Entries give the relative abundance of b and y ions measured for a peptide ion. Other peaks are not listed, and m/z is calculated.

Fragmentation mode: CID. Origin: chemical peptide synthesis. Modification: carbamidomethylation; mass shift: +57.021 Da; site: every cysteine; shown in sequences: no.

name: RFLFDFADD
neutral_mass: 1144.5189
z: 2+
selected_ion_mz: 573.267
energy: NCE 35
masses: [249.072, 304.177, 320.109, 413.716, 417.261, 449.235, 467.177, 506.748, 564.329, 582.204, 679.356, 729.273, 826.425, 842.357, 897.462, 1012.489]
heights: [26.0, 3.0, 10.0, 8.0, 14.0, 41.0, 15.0, 100.0, 68.0, 2.0, 24.0, 10.0, 34.0, 2.0, 66.0, 23.0]
ion: ["y_2", "b_2", "y_3", "b_6^2+", "b_3", "b_7^2+", "y_4", "b_8^2+", "b_4", "y_5", "b_5", "y_6", "b_6", "y_7", "b_7", "b_8"]

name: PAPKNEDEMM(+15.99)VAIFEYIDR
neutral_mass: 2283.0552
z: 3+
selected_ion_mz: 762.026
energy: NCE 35
masses: [290.146, 394.245, 403.230, 421.706, 441.204, 478.248, 506.724, 508.288, 513.766, 563.301, 566.293, 580.242, 629.776, 637.330, 665.294, 695.336, 702.339, 721.836, 752.357, 795.371, 824.373, 842.404, 859.892, 881.400, 941.424, 955.488, 997.966, 1009.964, 1012.440, 1026.526, 1055.479, 1058.490, 1125.594, 1159.476, 1258.544, 1272.629, 1329.581]
heights: [5.0, 2.0, 8.0, 2.0, 1.0, 2.0, 4.0, 4.0, 1.0, 4.0, 31.0, 21.0, 28.0, 8.0, 71.0, 37.0, 5.0, 76.0, 7.0, 17.0, 3.0, 100.0, 33.0, 6.0, 7.0, 61.0, 15.0, 1.0, 15.0, 48.0, 11.0, 30.0, 17.0, 4.0, 3.0, 2.0, 3.0]
ion: ["y_2", "b_4", "y_3", "y_6^2+", "b_8^2+", "y_7^2+", "b_9^2+", "b_5", "y_8^2+", "y_9^2+", "y_4", "b_10^2+", "b_11^2+", "b_6", "b_12^2+", "y_5", "y_11^2+", "b_13^2+", "b_7", "b_14^2+", "y_13^2+", "y_6", "b_15^2+", "b_8", "b_16^2+", "y_7", "b_17^2+", "y_16^2+", "b_9", "y_8", "b_18^2+", "y_17^2+", "y_9", "b_10", "b_11", "y_10", "b_12"]

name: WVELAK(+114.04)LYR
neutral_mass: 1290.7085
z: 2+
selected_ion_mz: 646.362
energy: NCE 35
masses: [286.155, 338.182, 382.724, 415.198, 451.266, 503.788, 528.282, 553.322, 599.319, 693.404, 764.441, 841.457, 877.525, 954.541, 1006.568, 1105.636, 1117.604]
heights: [22.0, 38.0, 2.0, 18.0, 28.0, 9.0, 13.0, 5.0, 17.0, 43.0, 41.0, 15.0, 41.0, 27.0, 100.0, 3.0, 19.0]
ion: ["b_2", "y_2", "y_5^2+", "b_3", "y_3", "y_7^2+", "b_4", "y_8^2+", "b_5", "y_4", "y_5", "b_6", "y_6", "b_7", "y_7", "y_8", "b_8"]

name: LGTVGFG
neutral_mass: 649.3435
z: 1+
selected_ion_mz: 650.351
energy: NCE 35
masses: [223.108, 272.160, 280.129, 371.229, 379.198, 428.250, 480.245, 537.267, 575.319]
heights: [3.8, 7.7, 3.8, 34.6, 26.9, 34.6, 15.4, 7.7, 100.0]
ion: ["y_2", "b_3", "y_3", "b_4", "y_4", "b_5", "y_5", "y_6", "b_6"]

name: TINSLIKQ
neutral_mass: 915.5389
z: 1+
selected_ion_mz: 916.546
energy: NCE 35
masses: [275.171, 329.182, 388.255, 416.214, 501.340, 529.298, 588.372, 642.382, 770.477]
heights: [9.2, 20.4, 88.8, 33.7, 86.7, 91.8, 3.1, 100.0, 86.7]
ion: ["y_2", "b_3", "y_3", "b_4", "y_4", "b_5", "y_5", "b_6", "b_7"]

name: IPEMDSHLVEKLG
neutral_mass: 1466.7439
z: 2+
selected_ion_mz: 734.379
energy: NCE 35
masses: [317.218, 340.187, 441.756, 446.261, 462.218, 471.227, 499.269, 511.752, 545.329, 564.790, 576.274, 586.254, 629.311, 640.321, 658.413, 677.837, 696.863, 795.472, 810.345, 882.504, 923.429, 1022.498, 1128.572, 1151.540, 1257.614, 1279.635]
heights: [7.1, 2.4, 1.2, 5.9, 3.5, 1.2, 2.4, 5.9, 7.1, 2.4, 14.1, 4.7, 8.2, 70.6, 7.1, 16.5, 100.0, 1.2, 4.7, 5.9, 8.2, 23.5, 1.2, 23.5, 2.4, 4.7]
ion: ["y_3", "b_3", "y_8^2+", "y_4", "b_8^2+", "b_4", "y_9^2+", "b_9^2+", "y_5", "y_10^2+", "b_10^2+", "b_5", "y_11^2+", "b_11^2+", "y_6", "y_12^2+", "b_12^2+", "y_7", "b_7", "y_8", "b_8", "b_9", "y_10", "b_10", "y_11", "b_11"]

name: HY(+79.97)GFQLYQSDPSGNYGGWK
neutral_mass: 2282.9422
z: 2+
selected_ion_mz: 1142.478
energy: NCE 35
masses: [381.096, 447.235, 585.186, 610.298, 713.244, 724.341, 781.363, 826.328, 837.833, 868.395, 947.875, 965.448, 989.392, 1069.426, 1073.949, 1080.474, 1117.450, 1167.506, 1204.482, 1295.565, 1319.509, 1458.628, 1571.713, 1674.658, 1699.771, 1837.722, 1894.743, 1903.861, 1951.765]
heights: [4.0, 3.0, 2.0, 3.0, 6.0, 1.0, 5.0, 12.0, 2.0, 1.0, 8.0, 100.0, 15.0, 4.0, 2.0, 7.0, 13.0, 9.0, 3.0, 6.0, 73.0, 13.0, 6.0, 2.0, 2.0, 2.0, 1.0, 5.0, 1.0]
ion: ["b_2", "y_4", "b_4", "y_5", "b_5", "y_6", "y_7", "b_6", "b_14^2+", "y_8", "b_16^2+", "y_9", "b_7", "b_18^2+", "y_18^2+", "y_10", "b_8", "y_11", "b_9", "y_12", "b_10", "y_13", "y_14", "b_14", "y_15", "b_15", "b_16", "y_17", "b_17"]